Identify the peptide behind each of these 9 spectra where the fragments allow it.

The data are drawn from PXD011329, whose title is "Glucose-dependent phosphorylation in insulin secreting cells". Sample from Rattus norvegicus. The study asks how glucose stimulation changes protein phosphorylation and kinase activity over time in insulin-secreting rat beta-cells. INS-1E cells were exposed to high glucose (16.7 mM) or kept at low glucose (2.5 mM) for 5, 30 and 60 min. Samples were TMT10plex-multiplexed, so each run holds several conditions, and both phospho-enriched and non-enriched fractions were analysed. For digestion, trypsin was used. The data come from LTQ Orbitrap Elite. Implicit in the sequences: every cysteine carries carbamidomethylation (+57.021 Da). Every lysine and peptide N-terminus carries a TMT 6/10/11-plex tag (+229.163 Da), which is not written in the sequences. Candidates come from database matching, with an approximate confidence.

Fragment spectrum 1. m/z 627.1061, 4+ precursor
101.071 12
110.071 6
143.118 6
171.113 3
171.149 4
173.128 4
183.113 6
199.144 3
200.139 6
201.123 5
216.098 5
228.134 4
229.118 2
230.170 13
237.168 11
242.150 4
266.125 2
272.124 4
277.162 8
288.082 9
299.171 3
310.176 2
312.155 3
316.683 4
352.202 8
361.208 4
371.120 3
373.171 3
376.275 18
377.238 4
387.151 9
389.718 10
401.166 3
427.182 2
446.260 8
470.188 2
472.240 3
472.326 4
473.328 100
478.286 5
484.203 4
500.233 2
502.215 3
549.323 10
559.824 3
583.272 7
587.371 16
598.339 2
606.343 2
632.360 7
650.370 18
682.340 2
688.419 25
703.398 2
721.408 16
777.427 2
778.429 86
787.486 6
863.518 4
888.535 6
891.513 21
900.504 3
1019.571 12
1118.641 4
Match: FTATAGIQVVGDDLTVTNPK
Confidence in the match: 0.99
Other contenders: none found
Mods: only the fixed ones
Formula: C106[13C]8H187N25[15N]2O35
Share of listed intensity explained: 82%
Bonds covered: 15 of 19
Assigned peaks: 376.275 y1+; 473.328 y2+; 237.168 y2++; 587.371 y3+; 688.419 y4+; 787.486 y5+; 888.535 y6+; 377.238 b1+; 478.286 b2+; 549.323 b3+; 650.370 b4+; 721.408 b5+; 778.429 b6+; 891.513 b7+; 1019.571 b8+; 1118.641 b9+; 632.360 b4-H2O+; 703.398 b5-H2O+; 863.518 a7+; 143.118 int. GI-CO; 171.113 int. GI; 171.149 int. VV-CO; 173.128 int. TV-CO; 183.113 int. TV-H2O; 199.144 int. VV; 200.139 int. QV-CO; 201.123 int. TV; 216.098 int. TN; 228.134 int. QV; 229.118 int. DL; 242.150 int. IQ; 272.124 int. VGD; 288.082 int. GDD; 299.171 int. GIQ; 387.151 int. VGDD; 401.166 int. GDDL; 101.071 imm(Q); 230.170 intact tag

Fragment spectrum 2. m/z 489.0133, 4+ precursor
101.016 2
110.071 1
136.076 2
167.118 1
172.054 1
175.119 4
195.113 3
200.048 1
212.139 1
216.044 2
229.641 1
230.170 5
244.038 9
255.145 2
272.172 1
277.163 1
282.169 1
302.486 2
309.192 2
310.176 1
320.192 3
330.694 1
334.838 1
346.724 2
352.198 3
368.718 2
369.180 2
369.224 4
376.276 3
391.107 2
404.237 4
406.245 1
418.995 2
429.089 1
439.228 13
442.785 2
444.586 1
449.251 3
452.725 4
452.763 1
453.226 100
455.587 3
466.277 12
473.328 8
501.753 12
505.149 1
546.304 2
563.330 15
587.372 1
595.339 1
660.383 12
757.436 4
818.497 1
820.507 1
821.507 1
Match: RSPS[Phospho]PAPPPPPPPPPR
Confidence in the match: 0.50
Other contenders: RS[Phospho]PSPAPPPPPPPPPR 0.45
Protein: Serine and arginine repetitive matrix 1 (Srrm1, F7FND9)
Assigned peaks (top candidate): 175.119 y1+; 272.172 y2+; 369.224 y3+; 466.277 y4+; 563.330 y5+; 282.169 y5++; 660.383 y6+; 330.694 y6++; 757.436 y7+; 369.180 b4++; 453.226 b6++; 501.753 b7++; 255.145 y2-NH3+; 352.198 y3-NH3+; 449.251 y4-NH3+; 546.304 y5-NH3+; 320.192 b4-H3PO4++; 368.718 b5-H3PO4++; 404.237 b6-H3PO4++; 452.763 b7-H3PO4++; 167.118 int. PP-CO; 195.113 int. PP; 230.170 intact tag

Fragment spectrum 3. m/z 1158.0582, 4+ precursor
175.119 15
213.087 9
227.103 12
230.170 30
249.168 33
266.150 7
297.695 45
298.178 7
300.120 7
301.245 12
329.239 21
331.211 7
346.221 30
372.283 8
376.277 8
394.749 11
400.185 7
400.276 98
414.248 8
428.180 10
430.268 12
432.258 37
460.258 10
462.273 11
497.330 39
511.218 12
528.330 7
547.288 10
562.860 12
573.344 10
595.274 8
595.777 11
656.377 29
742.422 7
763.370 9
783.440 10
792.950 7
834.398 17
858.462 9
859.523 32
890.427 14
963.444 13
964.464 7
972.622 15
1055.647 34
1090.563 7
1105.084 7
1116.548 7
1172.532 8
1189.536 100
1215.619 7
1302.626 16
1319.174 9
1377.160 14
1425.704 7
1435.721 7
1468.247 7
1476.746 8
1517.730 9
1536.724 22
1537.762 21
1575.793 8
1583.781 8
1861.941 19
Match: VAPPPPALT[Phospho]PDSQTVDSSCKT[Phospho]PEVSFLPEEASEDTGVR
Confidence in the match: 0.25
Other contenders: VAPPPPALT[Phospho]PDSQTVDS[Phospho]SCKTPEVSFLPEEASEDTGVR 0.15; VAPPPPALT[Phospho]PDSQTVDSS[Phospho]CKTPEVSFLPEEASEDTGVR 0.15; VAPPPPALT[Phospho]PDS[Phospho]QTVDSSCKTPEVSFLPEEASEDTGVR 0.10
Assigned peaks (top candidate): 175.119 y1+; 331.211 y3+; 432.258 y4+; 547.288 y5+; 763.370 y7+; 834.398 y8+; 963.444 y9+; 1189.536 y11+; 595.274 y11++; 1302.626 y12+; 1536.724 y14+; 329.239 b1+; 400.276 b2+; 497.330 b3+; 859.523 b7+; 972.622 b8+; 414.248 y4-H2O+; 1425.704 y24-H3PO4++; 1583.781 y27-H3PO4++; 1055.647 b9-H3PO4+; 301.245 a1+; 372.283 a2+; 213.087 int. PD; 227.103 int. PE; 266.150 int. APP; 300.120 int. PDS; 428.180 int. PDSQ; 460.258 int. PPPPA; 573.344 int. PPPPAL; 230.170 intact tag; 595.777 y11++ iso1

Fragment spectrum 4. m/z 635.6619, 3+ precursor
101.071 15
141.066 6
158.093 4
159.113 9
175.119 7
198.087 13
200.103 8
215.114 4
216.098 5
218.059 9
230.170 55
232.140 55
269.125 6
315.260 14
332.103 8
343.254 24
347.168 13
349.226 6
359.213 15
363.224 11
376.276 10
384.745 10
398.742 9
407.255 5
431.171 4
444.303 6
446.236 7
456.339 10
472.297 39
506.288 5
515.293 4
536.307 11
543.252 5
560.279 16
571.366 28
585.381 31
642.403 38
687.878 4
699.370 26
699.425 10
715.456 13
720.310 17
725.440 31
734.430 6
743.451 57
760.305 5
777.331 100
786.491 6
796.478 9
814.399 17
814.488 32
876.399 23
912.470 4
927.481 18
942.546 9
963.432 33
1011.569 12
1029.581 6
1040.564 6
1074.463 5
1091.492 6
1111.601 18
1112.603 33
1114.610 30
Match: EILGTAQSVGCNVDGR
Confidence in the match: 0.99
Other contenders: none found
Mods: only the fixed ones
Formula: C75[13C]4H134N23[15N]O28S
Share of listed intensity explained: 68%
Bonds covered: 15 of 15
Assigned peaks: 175.119 y1+; 232.140 y2+; 347.168 y3+; 446.236 y4+; 560.279 y5+; 720.310 y6+; 777.331 y7+; 876.399 y8+; 963.432 y9+; 1091.492 y10+; 359.213 b1+; 472.297 b2+; 585.381 b3+; 642.403 b4+; 743.451 b5+; 814.488 b6+; 942.546 b7+; 1029.581 b8+; 158.093 y1-NH3+; 215.114 y2-NH3+; 543.252 y5-NH3+; 760.305 y7-NH3+; 1074.463 y10-NH3+; 725.440 b5-H2O+; 796.478 b6-H2O+; 1011.569 b8-H2O+; 444.303 a2+; 715.456 a5+; 786.491 a6+; 198.087 int. QS-H2O; 200.103 int. AQ; 216.098 int. QS; 218.059 int. GC; 332.103 int. GCN; 431.171 int. VGCN; 101.071 imm(Q); 230.170 intact tag

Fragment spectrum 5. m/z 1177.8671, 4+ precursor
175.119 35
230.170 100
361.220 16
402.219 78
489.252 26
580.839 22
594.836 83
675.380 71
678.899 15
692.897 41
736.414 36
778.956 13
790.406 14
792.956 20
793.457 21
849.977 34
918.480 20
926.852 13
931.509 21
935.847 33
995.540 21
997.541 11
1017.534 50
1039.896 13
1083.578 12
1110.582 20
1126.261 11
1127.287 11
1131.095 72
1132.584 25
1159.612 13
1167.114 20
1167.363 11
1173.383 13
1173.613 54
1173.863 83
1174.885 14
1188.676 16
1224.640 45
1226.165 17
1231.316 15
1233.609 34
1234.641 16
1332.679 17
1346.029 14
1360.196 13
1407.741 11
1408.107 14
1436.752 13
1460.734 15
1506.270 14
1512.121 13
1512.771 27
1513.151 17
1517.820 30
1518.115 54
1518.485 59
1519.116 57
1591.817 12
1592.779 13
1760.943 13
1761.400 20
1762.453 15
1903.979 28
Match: GDSPASSKPVSINYQTEIDKPSQMQVTDVQDNSISVR
Confidence in the match: 0.99
Other contenders: none found
Mods: only the fixed ones
Formula: C192[13C]12H334N51[15N]3O70S
Share of listed intensity explained: 64%
Bonds covered: 21 of 36
Protein: Fibronectin (Fn1, P04937)
Assigned peaks: 175.119 y1+; 361.220 y3+; 675.380 y6+; 790.406 y7+; 1017.534 y9+; 1233.609 y11+; 1332.679 y12+; 1460.734 y13+; 1131.095 y18++; 1360.196 y22++; 402.219 b2+; 489.252 b3+; 1188.676 b8+; 594.836 b8++; 692.897 b10++; 736.414 b11++; 792.956 b12++; 849.977 b13++; 931.509 b14++; 995.540 b15++; 1110.582 b17++; 1224.640 b19++; 935.847 b20+++; 1039.896 b23+++; 1083.578 b24+++; 1126.261 b25+++; 1231.316 b28+++; 1512.121 b36+++; 1173.613 parent-NH3++++; 230.170 intact tag; 793.457 b12++ iso1; 1173.863 parent-NH3++++ iso1

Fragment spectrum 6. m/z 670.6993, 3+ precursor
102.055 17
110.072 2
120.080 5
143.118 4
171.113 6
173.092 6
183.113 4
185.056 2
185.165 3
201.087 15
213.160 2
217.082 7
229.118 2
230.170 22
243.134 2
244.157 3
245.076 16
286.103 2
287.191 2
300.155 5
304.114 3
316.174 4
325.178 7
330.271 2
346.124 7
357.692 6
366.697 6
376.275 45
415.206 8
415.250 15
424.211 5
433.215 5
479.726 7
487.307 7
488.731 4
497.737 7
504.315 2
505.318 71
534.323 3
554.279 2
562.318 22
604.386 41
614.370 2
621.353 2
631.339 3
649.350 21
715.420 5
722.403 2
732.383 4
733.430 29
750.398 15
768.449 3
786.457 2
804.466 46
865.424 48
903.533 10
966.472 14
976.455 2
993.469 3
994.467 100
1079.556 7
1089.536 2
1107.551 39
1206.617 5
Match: GQFSTDELVAEVEK
Confidence in the match: 0.99
Other contenders: none found
Mods: only the fixed ones
Formula: C83[13C]8H146N18[15N]2O30
Share of listed intensity explained: 90%
Bonds covered: 13 of 13
Protein: Clathrin heavy chain 1 (Cltc, P11442)
Assigned peaks: 376.275 y1+; 505.318 y2+; 604.386 y3+; 733.430 y4+; 804.466 y5+; 903.533 y6+; 287.191 b1+; 415.250 b2+; 562.318 b3+; 649.350 b4+; 750.398 b5+; 865.424 b6+; 994.467 b7+; 1107.551 b8+; 1206.617 b9+; 487.307 y2-H2O+; 244.157 y2-H2O++; 715.420 y4-H2O+; 786.457 y5-H2O+; 631.339 b4-H2O+; 732.383 b5-H2O+; 976.455 b7-H2O+; 1089.536 b8-H2O+; 534.323 a3+; 621.353 a4+; 722.403 a5+; 966.472 a7+; 1079.556 a8+; 143.118 int. VA-CO; 171.113 int. VA; 173.092 int. AE-CO; 185.165 int. LV-CO; 201.087 int. AE; 213.160 int. LV; 217.082 int. TD; 229.118 int. EV; 243.134 int. EL; 245.076 int. DE; 286.103 int. STD-H2O; 300.155 int. VAE; 304.114 int. STD; 346.124 int. TDE; 102.055 imm(E); 120.080 imm(F); 230.170 intact tag

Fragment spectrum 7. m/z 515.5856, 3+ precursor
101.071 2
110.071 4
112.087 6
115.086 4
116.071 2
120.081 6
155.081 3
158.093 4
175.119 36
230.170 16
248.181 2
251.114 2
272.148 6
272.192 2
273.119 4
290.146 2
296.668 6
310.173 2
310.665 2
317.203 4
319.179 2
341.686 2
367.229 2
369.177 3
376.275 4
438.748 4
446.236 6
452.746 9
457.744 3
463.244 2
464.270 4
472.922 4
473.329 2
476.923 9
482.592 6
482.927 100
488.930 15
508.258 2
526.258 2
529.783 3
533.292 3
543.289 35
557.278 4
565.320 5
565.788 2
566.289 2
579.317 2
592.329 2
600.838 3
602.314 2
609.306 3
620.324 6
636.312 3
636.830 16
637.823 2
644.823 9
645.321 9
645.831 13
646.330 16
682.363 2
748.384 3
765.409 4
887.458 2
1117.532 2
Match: SFS[Phospho]SQRPGVDR
Confidence in the match: 0.95
Other contenders: none found
Mods: phosphorylation on S3
Formula: C59[13C]4H103N19[15N]O23P
Share of listed intensity explained: 65%
Bonds covered: 7 of 10
Protein: Proline-rich coiled-coil 2C (Prrc2c, A0ABK0LXS5)
Assigned peaks: 175.119 y1+; 290.146 y2+; 446.236 y4+; 543.289 y5+; 272.148 y5++; 457.744 y8++; 317.203 b1+; 464.270 b2+; 158.093 y1-NH3+; 273.119 y2-NH3+; 526.258 y5-NH3+; 682.363 y6-NH3+; 341.686 y6-NH3++; 565.788 y10-H3PO4++; 533.292 b3-H3PO4+; 620.324 b4-H3PO4+; 748.384 b5-H3PO4+; 452.746 b6-H3PO4++; 529.783 b8-H3PO4++; 579.317 b9-H3PO4++; 636.830 b10-H3PO4++; 482.927 parent-H3PO4+++; 155.081 int. PG; 369.177 int. PGVD; 101.071 imm(Q); 112.087 imm(R-NH3); 120.081 imm(F); 230.170 intact tag; 566.289 y10-H3PO4++ iso1

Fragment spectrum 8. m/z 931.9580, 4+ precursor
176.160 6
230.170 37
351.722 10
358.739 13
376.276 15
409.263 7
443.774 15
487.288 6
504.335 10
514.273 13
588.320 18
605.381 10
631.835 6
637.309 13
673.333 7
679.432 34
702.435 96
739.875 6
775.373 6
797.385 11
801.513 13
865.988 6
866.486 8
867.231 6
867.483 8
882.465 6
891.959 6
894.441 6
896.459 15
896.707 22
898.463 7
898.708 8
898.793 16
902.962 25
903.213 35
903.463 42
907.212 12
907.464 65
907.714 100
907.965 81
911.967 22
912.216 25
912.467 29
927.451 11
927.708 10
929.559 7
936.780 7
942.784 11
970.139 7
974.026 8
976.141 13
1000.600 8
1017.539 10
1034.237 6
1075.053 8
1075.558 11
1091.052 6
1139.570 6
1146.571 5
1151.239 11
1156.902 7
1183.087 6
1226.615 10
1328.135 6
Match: KETS[Phospho]SSDSSEDSSEEEDKAQVPTQK
Confidence in the match: 0.85
Other contenders: KETSS[Phospho]SDSSEDSSEEEDKAQVPTQK 0.05
Mods: phosphorylation on S4
Formula: C139[13C]16H255N34[15N]4O64P
Share of listed intensity explained: 61%
Bonds covered: 16 of 24
Protein: Nucleolar and coiled-body phosphoprotein 1 (Nolc1, P41777)
Assigned peaks (top candidate): 376.276 y1+; 504.335 y2+; 605.381 y3+; 702.435 y4+; 351.722 y4++; 929.559 y6+; 1000.600 y7+; 679.432 y8++; 865.988 y11++; 974.026 y13++; 1017.539 y14++; 1075.053 y15++; 1139.570 y16++; 1183.087 y17++; 1226.615 y18++; 358.739 b2++; 409.263 b3++; 637.309 b7++; 443.774 b4-H3PO4++; 487.288 b5-H3PO4++; 588.320 b7-H3PO4++; 631.835 b8-H3PO4++; 739.875 b10-H3PO4++; 797.385 b11-H3PO4++; 907.464 parent-H3PO4++++; 927.451 parent-H2O++++; 927.708 parent-NH3++++; 230.170 intact tag; 866.486 y11++ iso1; 907.714 parent-H3PO4++++ iso1; 907.965 parent-H3PO4++++ iso2; 1075.558 y15++ iso1

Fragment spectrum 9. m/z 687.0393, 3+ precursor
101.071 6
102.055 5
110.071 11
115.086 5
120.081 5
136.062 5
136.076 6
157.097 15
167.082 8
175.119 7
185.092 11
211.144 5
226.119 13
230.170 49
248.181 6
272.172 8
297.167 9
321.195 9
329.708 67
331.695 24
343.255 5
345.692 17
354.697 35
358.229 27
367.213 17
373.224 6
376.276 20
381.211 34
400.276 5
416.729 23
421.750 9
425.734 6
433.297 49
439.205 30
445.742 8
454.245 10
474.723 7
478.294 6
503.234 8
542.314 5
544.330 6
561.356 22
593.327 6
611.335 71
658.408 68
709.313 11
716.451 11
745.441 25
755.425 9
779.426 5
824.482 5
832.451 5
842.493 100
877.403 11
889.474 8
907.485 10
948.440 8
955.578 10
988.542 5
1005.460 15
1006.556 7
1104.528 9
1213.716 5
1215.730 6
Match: GAPSS[Phospho]PAAGVLPSPQGK
Confidence in the match: 0.98
Other contenders: none found
Mods: phosphorylation on S5
Formula: C82[13C]8H150N21[15N]2O29P
Share of listed intensity explained: 66%
Bonds covered: 13 of 16
Protein: Nucleoporin NUP188 (Nup188, F1LRC6)
Assigned peaks: 376.276 y1+; 433.297 y2+; 561.356 y3+; 658.408 y4+; 329.708 y4++; 745.441 y5+; 373.224 y5++; 842.493 y6+; 421.750 y6++; 955.578 y7+; 478.294 y7++; 358.229 b2+; 542.314 b4+; 709.313 b5+; 877.403 b7+; 948.440 b8+; 1005.460 b9+; 1104.528 b10+; 544.330 y3-NH3+; 321.195 y4-NH3++; 824.482 y6-H2O+; 611.335 b5-H3PO4+; 779.426 b7-H3PO4+; 907.485 b9-H3PO4+; 1006.556 b10-H3PO4+; 157.097 int. GV; 167.082 int. PS-H2O; 185.092 int. PS; 211.144 int. LP; 226.119 int. PQ; 101.071 imm(Q); 230.170 intact tag